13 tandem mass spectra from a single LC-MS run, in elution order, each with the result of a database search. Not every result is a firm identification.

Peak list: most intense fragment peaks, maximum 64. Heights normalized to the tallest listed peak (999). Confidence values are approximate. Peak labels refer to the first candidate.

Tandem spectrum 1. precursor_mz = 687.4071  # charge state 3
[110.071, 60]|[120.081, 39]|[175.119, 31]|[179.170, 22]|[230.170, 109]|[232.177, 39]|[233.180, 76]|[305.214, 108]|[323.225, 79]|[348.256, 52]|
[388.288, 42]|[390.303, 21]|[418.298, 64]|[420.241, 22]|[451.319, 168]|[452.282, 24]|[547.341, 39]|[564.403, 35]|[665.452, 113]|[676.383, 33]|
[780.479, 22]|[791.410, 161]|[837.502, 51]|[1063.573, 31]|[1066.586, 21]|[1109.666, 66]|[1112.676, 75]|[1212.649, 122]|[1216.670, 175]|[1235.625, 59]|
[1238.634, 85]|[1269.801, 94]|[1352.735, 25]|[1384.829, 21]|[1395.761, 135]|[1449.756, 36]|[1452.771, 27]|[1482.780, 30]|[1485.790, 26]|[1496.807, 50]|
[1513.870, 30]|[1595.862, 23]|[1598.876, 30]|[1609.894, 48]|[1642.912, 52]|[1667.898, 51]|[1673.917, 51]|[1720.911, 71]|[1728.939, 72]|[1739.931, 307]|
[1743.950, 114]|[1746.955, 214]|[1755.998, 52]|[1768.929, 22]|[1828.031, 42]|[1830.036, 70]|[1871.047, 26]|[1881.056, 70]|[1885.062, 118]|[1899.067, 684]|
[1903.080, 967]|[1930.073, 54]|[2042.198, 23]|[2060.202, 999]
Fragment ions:
451.32: y1
564.40: y2
665.45: y3
780.48: y4
837.50: y5
1269.80: y6
1384.83: y7
1513.87: y8
1642.91: y9
418.30: b1
547.34: b2
676.38: b3
791.41: b4
1395.76: b7
1496.81: b8
1609.89: b9
390.30: a1
2060.20: precursor
305.21: intact tag
Sequences that fit:
1) [TMTpro]-LEEDK[TMTpro]GDTLK[TMTpro]	secure
Calculated monoisotopic mass: 2059.1983 Da; Bonds covered: 9 of 9; Neutral mass: 2059.199 Da; Residues the ladder does not order: none

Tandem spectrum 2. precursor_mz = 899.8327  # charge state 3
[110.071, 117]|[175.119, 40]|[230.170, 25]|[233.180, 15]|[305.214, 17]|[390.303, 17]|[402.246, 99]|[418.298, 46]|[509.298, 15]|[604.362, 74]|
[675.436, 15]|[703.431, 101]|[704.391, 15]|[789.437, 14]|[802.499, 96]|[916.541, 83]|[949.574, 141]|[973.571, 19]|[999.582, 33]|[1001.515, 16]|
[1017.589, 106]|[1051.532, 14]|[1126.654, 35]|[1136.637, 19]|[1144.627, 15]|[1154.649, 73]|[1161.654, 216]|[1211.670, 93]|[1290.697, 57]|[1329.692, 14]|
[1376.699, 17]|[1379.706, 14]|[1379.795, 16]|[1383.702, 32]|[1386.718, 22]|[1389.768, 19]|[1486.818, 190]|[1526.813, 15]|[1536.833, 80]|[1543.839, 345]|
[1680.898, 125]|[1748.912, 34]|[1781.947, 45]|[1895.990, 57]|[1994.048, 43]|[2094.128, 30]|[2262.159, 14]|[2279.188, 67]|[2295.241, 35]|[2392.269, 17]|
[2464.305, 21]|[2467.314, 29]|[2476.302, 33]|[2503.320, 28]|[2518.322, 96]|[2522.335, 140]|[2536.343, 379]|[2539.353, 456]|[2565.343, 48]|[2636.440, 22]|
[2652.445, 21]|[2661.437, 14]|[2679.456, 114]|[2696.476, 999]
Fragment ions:
175.12: y1
402.25: y3
949.57: y5
1161.65: y7
1290.70: y8
1389.77: y9
1486.82: y10
1543.84: y11
1680.90: y12
1781.95: y13
1895.99: y14
2094.13: y16
418.30: b1
604.36: b3
703.43: b4
802.50: b5
916.54: b6
1017.59: b7
1154.65: b8
1211.67: b9
1536.83: b12
1748.91: b14
1144.63: y7-NH3
1526.81: y11-NH3
999.58: b7-H2O
1136.64: b8-H2O
2392.27: b17-H2O
390.30: a1
675.44: a4
1126.65: a8
110.07: imm. H
305.21: intact tag
Sequences that fit:
1) [TMTpro]-LGEVVNTHGPVEPDK[TMTpro]DNIR	secure
Calculated monoisotopic mass: 2696.4743 Da; Bonds covered: 14 of 18; Neutral mass: 2696.476 Da; Residues the ladder does not order: G2-E3, P13-D14, K15-D16, N17-I18

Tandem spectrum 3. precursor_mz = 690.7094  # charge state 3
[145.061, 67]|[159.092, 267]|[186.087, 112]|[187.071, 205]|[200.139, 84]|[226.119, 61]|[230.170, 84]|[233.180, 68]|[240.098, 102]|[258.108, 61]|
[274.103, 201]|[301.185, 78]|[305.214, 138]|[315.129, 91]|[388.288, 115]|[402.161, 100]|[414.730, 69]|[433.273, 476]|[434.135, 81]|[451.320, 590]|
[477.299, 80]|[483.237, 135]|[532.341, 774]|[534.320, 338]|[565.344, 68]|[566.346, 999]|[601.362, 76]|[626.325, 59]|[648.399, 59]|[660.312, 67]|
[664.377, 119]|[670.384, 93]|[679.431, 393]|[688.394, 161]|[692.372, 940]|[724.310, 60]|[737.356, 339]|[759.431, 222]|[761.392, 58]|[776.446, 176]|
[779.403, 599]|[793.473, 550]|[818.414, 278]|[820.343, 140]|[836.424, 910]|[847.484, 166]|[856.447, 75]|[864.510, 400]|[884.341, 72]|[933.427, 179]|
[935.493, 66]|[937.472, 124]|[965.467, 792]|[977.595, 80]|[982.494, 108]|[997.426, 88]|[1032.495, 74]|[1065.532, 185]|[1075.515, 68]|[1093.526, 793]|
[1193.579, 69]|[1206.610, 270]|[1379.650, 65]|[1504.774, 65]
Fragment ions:
451.32: y1
566.35: y2
679.43: y3
793.47: y4
864.51: y5
977.60: y6
433.27: b1
532.34: b2
692.37: b3
779.40: b4
836.42: b5
965.47: b6
1093.53: b7
1206.61: b8
1504.77: b11
776.45: y4-NH3
847.48: y5-NH3
761.39: b4-H2O
818.41: b5-H2O
1075.52: b7-H2O
664.38: a3
937.47: a6
1065.53: a7
145.06: SG internal
186.09: AN internal
187.07: GE internal
240.10: EQ-H2O internal
258.11: EQ internal
274.10: SGE internal
315.13: GEQ internal
402.16: SGEQ internal
434.14: C[Carbamidomethyl]SGE internal
305.21: intact tag
Sequences that fit:
1) [TMTpro]-QVC[Carbamidomethyl]SGEQLANLDK[TMTpro]	secure
Calculated monoisotopic mass: 2069.1072 Da; Bonds covered: 12 of 12; Neutral mass: 2069.106 Da; Residues the ladder does not order: none
Likely co-fragmented peptide: [TMTpro]-TAGPQSQVLC[Carbamidomethyl]GVM[Oxidation]MDR [z=3] - b2 477.30, b3 534.32, y6 724.31, b5 759.43, y7 884.34, y8 997.43

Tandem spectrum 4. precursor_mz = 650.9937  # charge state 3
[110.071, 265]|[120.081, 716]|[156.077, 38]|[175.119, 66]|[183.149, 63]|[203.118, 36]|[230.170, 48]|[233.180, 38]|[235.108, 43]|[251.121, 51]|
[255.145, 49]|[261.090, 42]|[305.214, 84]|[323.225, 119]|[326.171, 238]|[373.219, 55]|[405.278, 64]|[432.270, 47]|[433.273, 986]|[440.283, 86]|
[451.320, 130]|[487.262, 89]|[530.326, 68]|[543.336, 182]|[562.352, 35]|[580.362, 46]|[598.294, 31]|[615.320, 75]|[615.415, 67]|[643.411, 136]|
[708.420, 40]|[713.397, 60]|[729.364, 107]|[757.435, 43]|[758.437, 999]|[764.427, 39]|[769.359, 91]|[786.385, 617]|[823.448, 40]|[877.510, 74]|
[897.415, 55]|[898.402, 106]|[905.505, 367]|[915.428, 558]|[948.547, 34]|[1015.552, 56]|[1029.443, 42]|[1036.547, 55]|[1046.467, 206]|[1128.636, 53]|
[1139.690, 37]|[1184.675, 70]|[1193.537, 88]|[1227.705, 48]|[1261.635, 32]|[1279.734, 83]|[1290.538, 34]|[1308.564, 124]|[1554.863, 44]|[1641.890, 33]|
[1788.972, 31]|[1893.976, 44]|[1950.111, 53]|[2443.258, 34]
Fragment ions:
175.12: y1
373.22: y3
487.26: y4
615.32: y5
729.36: y6
786.39: y7
915.43: y8
1046.47: y9
1193.54: y10
1308.56: y11
433.27: b1
530.33: b2
643.41: b3
758.44: b4
905.51: b5
1036.55: b6
255.15: y2-NH3
598.29: y5-NH3
769.36: y7-NH3
897.42: y8-H2O
898.40: y8-NH3
1029.44: y9-NH3
405.28: a1
615.42: a3
877.51: a5
261.09: ME internal
326.17: PLD internal
120.08: imm. F
305.21: intact tag
Sequences that fit:
1) [TMTpro]-QPLDFMEGNQNTPR	secure
Calculated monoisotopic mass: 1949.9590 Da; Bonds covered: 12 of 13; Neutral mass: 1949.959 Da; Residues the ladder does not order: T12-P13

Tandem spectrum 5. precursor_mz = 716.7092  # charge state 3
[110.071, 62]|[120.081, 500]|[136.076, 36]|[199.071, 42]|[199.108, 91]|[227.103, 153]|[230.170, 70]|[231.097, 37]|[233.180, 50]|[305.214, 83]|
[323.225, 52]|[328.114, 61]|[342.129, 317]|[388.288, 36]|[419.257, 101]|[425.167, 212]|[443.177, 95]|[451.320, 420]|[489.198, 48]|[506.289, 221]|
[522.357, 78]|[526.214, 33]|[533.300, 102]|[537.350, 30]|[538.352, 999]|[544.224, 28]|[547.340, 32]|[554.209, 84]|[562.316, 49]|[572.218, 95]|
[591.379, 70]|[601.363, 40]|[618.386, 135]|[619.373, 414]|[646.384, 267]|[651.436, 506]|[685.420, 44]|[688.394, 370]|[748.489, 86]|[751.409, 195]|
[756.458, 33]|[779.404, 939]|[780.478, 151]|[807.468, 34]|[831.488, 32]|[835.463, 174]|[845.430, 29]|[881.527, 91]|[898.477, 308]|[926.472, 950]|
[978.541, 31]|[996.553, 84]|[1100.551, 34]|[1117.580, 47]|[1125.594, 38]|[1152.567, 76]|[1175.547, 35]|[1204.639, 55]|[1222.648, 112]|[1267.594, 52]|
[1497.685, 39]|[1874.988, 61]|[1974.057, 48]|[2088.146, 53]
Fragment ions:
451.32: y1
538.35: y2
651.44: y3
780.48: y4
881.53: y5
996.55: y6
1125.59: y7
1222.65: y8
419.26: b1
506.29: b2
619.37: b3
779.40: b4
926.47: b5
1152.57: b7
1267.59: b8
1497.69: b10
978.54: y6-H2O
1204.64: y8-H2O
601.36: b3-H2O
591.38: a3
751.41: a4
898.48: a5
199.11: PE-CO internal
227.10: PE internal
231.10: TE internal
342.13: PED internal
443.18: PEDT internal
489.20: FPED internal
572.22: PEDTE internal
120.08: imm. F
305.21: intact tag
Sequences that fit:
1) [TMTpro]-NSLC[Carbamidomethyl]FPEDTEISK[TMTpro]	secure
Calculated monoisotopic mass: 2147.1066 Da; Bonds covered: 12 of 12; Neutral mass: 2147.106 Da; Residues the ladder does not order: none

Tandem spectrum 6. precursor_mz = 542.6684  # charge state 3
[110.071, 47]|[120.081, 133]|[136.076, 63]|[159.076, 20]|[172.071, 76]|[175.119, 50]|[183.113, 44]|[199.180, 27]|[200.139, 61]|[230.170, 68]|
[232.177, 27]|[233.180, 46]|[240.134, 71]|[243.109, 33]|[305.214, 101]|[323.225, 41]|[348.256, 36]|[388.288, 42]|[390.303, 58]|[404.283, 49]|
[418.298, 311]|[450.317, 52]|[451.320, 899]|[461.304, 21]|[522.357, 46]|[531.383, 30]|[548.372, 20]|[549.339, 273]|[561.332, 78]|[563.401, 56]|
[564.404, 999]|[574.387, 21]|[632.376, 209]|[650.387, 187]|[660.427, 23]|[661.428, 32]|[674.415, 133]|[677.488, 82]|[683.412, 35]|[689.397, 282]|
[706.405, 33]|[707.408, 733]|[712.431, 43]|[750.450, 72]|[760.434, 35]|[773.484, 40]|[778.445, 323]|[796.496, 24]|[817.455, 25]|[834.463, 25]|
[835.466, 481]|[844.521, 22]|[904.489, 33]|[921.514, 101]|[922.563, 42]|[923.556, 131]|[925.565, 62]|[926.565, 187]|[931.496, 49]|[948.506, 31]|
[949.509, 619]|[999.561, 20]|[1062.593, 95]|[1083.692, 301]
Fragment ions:
451.32: y1
564.40: y2
677.49: y3
418.30: b1
549.34: b2
650.39: b3
707.41: b4
778.45: b5
835.47: b6
949.51: b7
1062.59: b8
632.38: b3-H2O
689.40: b4-H2O
760.43: b5-H2O
817.46: b6-H2O
931.50: b7-H2O
390.30: a1
750.45: a5
921.51: a7
159.08: TG internal
172.07: GN internal
243.11: AGN internal
305.21: intact tag
Sequences that fit:
1) [TMTpro]-LMTGAGNILK[TMTpro]	secure
Calculated monoisotopic mass: 1624.9831 Da; Bonds covered: 9 of 9; Neutral mass: 1624.983 Da; Residues the ladder does not order: none

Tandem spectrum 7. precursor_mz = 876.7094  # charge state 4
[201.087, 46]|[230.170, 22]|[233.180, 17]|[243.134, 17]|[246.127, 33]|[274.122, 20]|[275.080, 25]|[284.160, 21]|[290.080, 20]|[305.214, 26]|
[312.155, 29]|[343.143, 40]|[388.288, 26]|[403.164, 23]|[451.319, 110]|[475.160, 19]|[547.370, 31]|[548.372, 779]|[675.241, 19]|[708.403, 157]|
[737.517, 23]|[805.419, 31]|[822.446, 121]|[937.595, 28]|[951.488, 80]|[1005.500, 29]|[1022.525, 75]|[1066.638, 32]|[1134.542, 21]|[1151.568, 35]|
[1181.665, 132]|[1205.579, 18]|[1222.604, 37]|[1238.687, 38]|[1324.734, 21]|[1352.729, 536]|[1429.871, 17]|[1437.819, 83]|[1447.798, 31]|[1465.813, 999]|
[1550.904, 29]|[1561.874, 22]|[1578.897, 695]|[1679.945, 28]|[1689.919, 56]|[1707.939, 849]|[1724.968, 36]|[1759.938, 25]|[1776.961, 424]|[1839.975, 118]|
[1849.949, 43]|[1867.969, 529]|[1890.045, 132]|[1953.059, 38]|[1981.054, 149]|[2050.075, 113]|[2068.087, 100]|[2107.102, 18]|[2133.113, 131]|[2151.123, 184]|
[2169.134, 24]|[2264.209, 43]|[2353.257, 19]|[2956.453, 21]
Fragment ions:
451.32: y1
548.37: y2
708.40: y3
822.45: y4
951.49: y5
1022.53: y6
1151.57: y7
1222.60: y8
737.52: b1
937.60: b3
1066.64: b4
1181.67: b5
1238.69: b6
1352.73: b7
1465.81: b8
1578.90: b9
1707.94: b10
1867.97: b11
1981.05: b12
2068.09: b13
2169.13: b14
2353.26: b16
2956.45: b21
805.42: y4-NH3
1005.50: y6-NH3
1134.54: y7-NH3
1205.58: y8-NH3
1447.80: b8-H2O
1561.87: b9-NH3
1689.92: b10-H2O
1849.95: b11-H2O
2050.08: b13-H2O
2151.12: b14-H2O
2264.21: b15-H2O
1324.73: a7
1437.82: a8
1550.90: a9
1679.95: a10
1839.98: a11
1953.06: a12
201.09: AE internal
243.13: LE internal
246.13: C[Carbamidomethyl]I-CO internal
274.12: C[Carbamidomethyl]I internal
275.08: NC[Carbamidomethyl] internal
290.08: EC[Carbamidomethyl] internal
403.16: LEC[Carbamidomethyl] internal
475.16: AENC[Carbamidomethyl] internal
305.21: intact tag
Sequences that fit:
1) [TMTpro]-K[TMTpro]AEEDGNLLEC[Carbamidomethyl]ISTLAEAENC[Carbamidomethyl]PK[TMTpro]	secure
Calculated monoisotopic mass: 3502.8105 Da; Bonds covered: 21 of 22; Neutral mass: 3502.808 Da; Residues the ladder does not order: A2-E3

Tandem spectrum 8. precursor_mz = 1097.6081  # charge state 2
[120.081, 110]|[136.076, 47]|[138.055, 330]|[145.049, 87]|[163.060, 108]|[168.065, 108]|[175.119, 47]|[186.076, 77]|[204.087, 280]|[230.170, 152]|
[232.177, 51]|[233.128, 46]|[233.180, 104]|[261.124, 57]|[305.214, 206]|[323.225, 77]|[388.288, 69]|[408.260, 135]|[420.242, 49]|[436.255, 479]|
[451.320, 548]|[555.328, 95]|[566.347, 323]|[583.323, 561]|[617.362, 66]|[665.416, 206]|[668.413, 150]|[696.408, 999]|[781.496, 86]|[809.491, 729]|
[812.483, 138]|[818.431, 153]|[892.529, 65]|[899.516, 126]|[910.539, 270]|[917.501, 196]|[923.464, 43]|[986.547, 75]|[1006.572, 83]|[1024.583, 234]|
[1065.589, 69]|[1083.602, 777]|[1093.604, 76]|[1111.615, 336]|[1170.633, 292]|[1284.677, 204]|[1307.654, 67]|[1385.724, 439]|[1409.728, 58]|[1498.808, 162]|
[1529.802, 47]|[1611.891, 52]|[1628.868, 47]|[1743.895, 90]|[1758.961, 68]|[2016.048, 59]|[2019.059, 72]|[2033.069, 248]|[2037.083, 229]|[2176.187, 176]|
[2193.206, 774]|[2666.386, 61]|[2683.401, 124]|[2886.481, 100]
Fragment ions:
451.32: y1
566.35: y2
665.42: y3
812.48: y4
899.52: y5
986.55: y6
1083.60: y7
1170.63: y8
1284.68: y9
1385.72: y10
1498.81: y11
1611.89: y12
1758.96: y13
436.26: b1
583.32: b2
696.41: b3
809.49: b4
910.54: b5
1024.58: b6
1111.62: b7
1529.80: b11
1628.87: b12
1743.90: b13
1065.59: y7-H2O
892.53: b5-H2O
1006.57: b6-H2O
1093.60: b7-H2O
408.26: a1
555.33: a2
668.41: a3
781.50: a4
120.08: imm. F
305.21: intact tag
Sequences that fit:
1) [TMTpro]-MFLITNSPSSFVDK[TMTpro]	secure
Calculated monoisotopic mass: 2193.2001 Da; Bonds covered: 13 of 13; Neutral mass: 2193.202 Da; Residues the ladder does not order: none

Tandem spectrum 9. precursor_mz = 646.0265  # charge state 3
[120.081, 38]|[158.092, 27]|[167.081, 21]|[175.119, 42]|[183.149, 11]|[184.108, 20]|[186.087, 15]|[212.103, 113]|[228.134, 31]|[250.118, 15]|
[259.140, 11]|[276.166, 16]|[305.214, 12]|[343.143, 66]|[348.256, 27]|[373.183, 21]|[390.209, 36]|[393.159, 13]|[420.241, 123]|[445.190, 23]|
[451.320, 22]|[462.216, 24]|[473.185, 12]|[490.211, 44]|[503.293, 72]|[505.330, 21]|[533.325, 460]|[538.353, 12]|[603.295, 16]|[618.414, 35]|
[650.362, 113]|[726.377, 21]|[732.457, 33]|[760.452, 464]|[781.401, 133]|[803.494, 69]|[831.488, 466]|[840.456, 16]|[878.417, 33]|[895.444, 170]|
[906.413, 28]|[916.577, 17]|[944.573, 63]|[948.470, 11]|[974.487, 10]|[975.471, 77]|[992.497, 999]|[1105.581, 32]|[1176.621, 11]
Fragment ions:
175.12: y1
276.17: y2
390.21: y3
503.29: y4
650.36: y5
781.40: y6
895.44: y7
992.50: y8
1105.58: y9
1176.62: y10
420.24: b1
533.33: b2
760.45: b4
831.49: b5
944.57: b6
158.09: y1-NH3
259.14: y2-NH3
373.18: y3-NH3
878.42: y7-NH3
974.49: y8-H2O
975.47: y8-NH3
505.33: a2
618.41: a3
732.46: a4
803.49: a5
916.58: a6
184.11: PN-CO internal
186.09: NA internal
212.10: PN internal
228.13: LN internal
343.14: PNM internal
393.16: NMF internal
490.21: PNMF internal
603.30: PNMFI internal
120.08: imm. F
305.21: intact tag
Sequences that fit:
1) [TMTpro]-DLLNALPNMFINTR	secure
Calculated monoisotopic mass: 1935.0573 Da; Bonds covered: 12 of 13; Neutral mass: 1935.058 Da; Residues the ladder does not order: L3-N4

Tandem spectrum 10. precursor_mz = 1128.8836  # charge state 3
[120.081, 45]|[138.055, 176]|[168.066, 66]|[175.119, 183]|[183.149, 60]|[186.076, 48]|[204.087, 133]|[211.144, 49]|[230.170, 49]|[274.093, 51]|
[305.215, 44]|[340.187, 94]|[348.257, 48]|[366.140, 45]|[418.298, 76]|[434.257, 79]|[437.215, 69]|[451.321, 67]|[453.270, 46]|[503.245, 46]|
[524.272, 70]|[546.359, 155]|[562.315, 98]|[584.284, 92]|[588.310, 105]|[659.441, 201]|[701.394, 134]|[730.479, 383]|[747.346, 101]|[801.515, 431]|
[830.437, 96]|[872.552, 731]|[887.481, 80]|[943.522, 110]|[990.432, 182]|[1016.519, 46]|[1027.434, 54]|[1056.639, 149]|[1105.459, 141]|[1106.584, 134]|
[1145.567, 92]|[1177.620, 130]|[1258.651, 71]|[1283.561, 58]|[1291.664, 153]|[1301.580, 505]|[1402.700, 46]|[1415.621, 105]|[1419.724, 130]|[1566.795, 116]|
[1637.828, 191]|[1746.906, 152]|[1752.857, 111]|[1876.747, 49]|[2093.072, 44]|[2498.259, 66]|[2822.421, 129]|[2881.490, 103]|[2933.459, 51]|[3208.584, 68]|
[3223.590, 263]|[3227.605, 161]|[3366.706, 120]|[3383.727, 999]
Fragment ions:
175.12: y1
437.22: y3
584.28: y4
747.35: y5
990.43: y7
1105.46: y8
1301.58: y10
1415.62: y11
1876.75: y15
418.30: b1
546.36: b3
659.44: b4
730.48: b5
801.52: b6
872.55: b7
1056.64: b9
1283.56: y10-H2O
183.15: PL-CO internal
211.14: PL internal
340.19: PLE internal
453.27: PLEL internal
524.27: PSPLE internal
120.08: imm. F
305.22: intact tag
Sequences that fit:
1) [TMTpro]-LGALAAAPSPLELC[Carbamidomethyl]DDANPVDNEYFFDR	secure
Calculated monoisotopic mass: 3383.6305 Da; Bonds covered: 16 of 27; Neutral mass: 3383.629 Da; Residues the ladder does not order: G2-A3, P8-S9, P10-L13, C14-A17, P19-V20, N22-E23, F26-D27

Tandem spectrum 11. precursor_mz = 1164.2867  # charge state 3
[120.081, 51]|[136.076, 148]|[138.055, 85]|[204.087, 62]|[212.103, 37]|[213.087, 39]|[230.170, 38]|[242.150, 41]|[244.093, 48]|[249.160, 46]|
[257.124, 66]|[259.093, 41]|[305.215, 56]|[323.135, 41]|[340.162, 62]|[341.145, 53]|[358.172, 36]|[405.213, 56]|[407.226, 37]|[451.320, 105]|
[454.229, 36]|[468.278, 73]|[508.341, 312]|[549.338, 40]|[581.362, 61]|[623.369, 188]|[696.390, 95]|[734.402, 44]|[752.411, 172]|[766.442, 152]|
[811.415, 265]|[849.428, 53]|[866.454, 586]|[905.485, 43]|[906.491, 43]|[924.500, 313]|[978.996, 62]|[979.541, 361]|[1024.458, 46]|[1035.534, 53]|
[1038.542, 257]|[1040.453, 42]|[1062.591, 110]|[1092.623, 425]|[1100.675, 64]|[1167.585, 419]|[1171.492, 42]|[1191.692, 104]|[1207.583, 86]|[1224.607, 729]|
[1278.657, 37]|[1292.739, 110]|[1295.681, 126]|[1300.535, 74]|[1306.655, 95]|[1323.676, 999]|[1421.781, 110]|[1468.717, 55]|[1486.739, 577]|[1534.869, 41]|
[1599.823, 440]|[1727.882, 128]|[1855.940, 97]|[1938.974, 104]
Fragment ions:
451.32: y1
508.34: y2
623.37: y3
752.41: y4
866.45: y5
979.54: y6
1092.62: y7
1191.69: y8
1292.74: y9
1421.78: y10
1534.87: y11
468.28: b1
581.36: b2
696.39: b3
811.42: b4
924.50: b5
1038.54: b6
1167.59: b7
1224.61: b8
1323.68: b9
1486.74: b10
1599.82: b11
1727.88: b12
1855.94: b13
734.40: y4-H2O
849.43: y5-NH3
906.49: b5-H2O
1207.58: b8-NH3
1306.66: b9-NH3
1468.72: b10-H2O
1938.97: b14-H2O
1295.68: a9
242.15: IQ internal
244.09: NE internal
257.12: QQ internal
340.16: QQT-H2O internal
358.17: QQT internal
405.21: YIQ internal
136.08: imm. Y
305.22: intact tag
Sequences that fit:
1) [TMTpro]-YLDDLNEGVYIQQTLETVLLNEDGK[TMTpro]	secure
Calculated monoisotopic mass: 3489.8376 Da; Bonds covered: 24 of 24; Neutral mass: 3489.838 Da; Residues the ladder does not order: none

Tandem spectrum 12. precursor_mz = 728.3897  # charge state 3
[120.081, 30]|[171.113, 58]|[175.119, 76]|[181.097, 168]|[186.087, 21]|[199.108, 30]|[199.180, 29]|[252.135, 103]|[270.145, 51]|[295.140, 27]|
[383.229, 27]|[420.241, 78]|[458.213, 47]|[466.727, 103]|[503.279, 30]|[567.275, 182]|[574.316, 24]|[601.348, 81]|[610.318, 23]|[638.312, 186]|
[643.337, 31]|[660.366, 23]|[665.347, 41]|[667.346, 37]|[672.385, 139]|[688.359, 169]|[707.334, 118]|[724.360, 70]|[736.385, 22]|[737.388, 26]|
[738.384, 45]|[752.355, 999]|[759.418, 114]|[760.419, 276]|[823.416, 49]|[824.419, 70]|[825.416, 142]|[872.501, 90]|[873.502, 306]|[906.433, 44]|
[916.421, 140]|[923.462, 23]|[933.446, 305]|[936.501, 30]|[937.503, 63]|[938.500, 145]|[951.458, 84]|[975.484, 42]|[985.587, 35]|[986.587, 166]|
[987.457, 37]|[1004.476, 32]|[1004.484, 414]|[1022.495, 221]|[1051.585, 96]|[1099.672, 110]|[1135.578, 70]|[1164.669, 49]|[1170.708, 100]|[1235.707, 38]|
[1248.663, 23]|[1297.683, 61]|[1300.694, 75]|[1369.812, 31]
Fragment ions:
175.12: y1
665.35: y5
736.39: y6
823.42: y7
936.50: y8
420.24: b1
567.28: b2
638.31: b3
752.36: b4
601.35: y5-CH4SO
672.39: y6-CH4SO
759.42: y7-CH4SO
872.50: y8-CH4SO
985.59: y9-CH4SO
503.28: b2-CH4SO
574.32: b3-CH4SO
688.36: b4-CH4SO
1004.48: b7-NH3
610.32: a3
724.36: a4
252.14: PTA-H2O internal
270.15: PTA internal
383.23: PTAL internal
Sequences that fit:
1) [TMTpro]-DM[Oxidation]ANPTALLLSAVMM[Oxidation]LR	uncertain
2) [TMTpro]-DM[Oxidation]ANPTALLLSAVM[Oxidation]MLR	uncertain
Positional isomers that this scan does not fully resolve.
Neutral mass: 2182.147 Da

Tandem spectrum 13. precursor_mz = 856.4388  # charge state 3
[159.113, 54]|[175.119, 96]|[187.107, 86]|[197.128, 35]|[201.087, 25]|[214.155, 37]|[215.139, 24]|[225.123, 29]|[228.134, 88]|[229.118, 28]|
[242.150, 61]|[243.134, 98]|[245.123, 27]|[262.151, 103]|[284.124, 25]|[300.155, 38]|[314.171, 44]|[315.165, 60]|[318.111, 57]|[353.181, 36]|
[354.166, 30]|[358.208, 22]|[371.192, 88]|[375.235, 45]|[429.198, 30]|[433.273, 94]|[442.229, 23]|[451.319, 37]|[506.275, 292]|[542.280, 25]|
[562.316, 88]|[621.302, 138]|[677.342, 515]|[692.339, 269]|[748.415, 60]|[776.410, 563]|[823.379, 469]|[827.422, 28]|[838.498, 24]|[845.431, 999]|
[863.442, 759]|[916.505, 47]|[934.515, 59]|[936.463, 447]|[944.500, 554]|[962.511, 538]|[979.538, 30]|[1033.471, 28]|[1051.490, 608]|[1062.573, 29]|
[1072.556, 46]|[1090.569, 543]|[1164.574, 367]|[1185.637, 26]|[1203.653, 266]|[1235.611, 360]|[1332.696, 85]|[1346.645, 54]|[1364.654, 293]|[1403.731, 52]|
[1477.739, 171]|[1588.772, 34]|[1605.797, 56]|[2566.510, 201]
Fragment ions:
175.12: y1
262.15: y2
375.24: y3
506.28: y4
621.30: y5
692.34: y6
823.38: y7
936.46: y8
1051.49: y9
1164.57: y10
1235.61: y11
1364.65: y12
1477.74: y13
1605.80: y14
433.27: b1
562.32: b2
677.34: b3
776.41: b4
863.44: b5
962.51: b6
1090.57: b7
1203.65: b8
1332.70: b9
1403.73: b10
245.12: y2-NH3
358.21: y3-NH3
1033.47: y9-H2O
1346.65: y12-H2O
1588.77: y14-NH3
845.43: b5-H2O
944.50: b6-H2O
1072.56: b7-H2O
1185.64: b8-H2O
748.42: a4
934.52: a6
1062.57: a7
159.11: VS-CO internal
187.11: VS internal
201.09: EA internal
214.16: QL-CO internal
215.14: LE-CO internal
225.12: LE-H2O internal
228.13: VQ internal
229.12: LD internal
242.15: QL internal
243.13: LE internal
300.16: ALD internal
314.17: LEA internal
315.17: SVQ internal
318.11: MAD internal
353.18: QLE-H2O internal
371.19: QLE internal
429.20: EALD internal
442.23: QLEA internal
Sequences that fit:
1) [TMTpro]-QEDVSVQLEALDIMADMLSR	secure
Calculated monoisotopic mass: 2566.2943 Da; Bonds covered: 19 of 19; Neutral mass: 2566.295 Da; Residues the ladder does not order: none

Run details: Sample species: Rattus norvegicus. Sample details: material: hippocampus; time: aged (70 weeks old at start); tmt mix: ethanol gavage and water gavage rats; fraction: 22. The protease here was trypsin. The mass spectrometer was Q Exactive HF.